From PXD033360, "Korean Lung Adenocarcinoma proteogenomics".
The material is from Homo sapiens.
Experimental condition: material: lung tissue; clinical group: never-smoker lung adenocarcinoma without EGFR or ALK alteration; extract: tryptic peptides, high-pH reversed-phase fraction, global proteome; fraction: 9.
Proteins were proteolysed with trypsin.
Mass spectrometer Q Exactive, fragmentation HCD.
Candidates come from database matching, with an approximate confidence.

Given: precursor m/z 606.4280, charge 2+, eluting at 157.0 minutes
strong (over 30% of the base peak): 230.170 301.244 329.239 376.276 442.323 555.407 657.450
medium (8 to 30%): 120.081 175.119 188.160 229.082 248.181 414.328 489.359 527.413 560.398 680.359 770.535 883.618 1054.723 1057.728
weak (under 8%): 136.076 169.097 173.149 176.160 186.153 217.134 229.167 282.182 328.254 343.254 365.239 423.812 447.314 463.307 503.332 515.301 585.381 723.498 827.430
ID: (tmt)-VLLPAIK(tmt) (weak, 50%); alternatively (tmt)-VLIPALK(tmt) (weak, 50%)
These differ only by I and L, which have the same mass.
Neutral mass: 1210.841 Da
Peaks accounted for (first sequence):
* 376.276 = y1
* 489.359 = y2
* 560.398 = y3
* 657.450 = y4
* 770.535 = y5
* 883.618 = y6
* 329.239 = b1
* 442.323 = b2
* 555.407 = b3
* 723.498 = b5
* 301.244 = a1
* 414.328 = a2
* 527.413 = a3
* 169.097 = PA internal
* 282.182 = LPA internal
* 230.170 = intact tag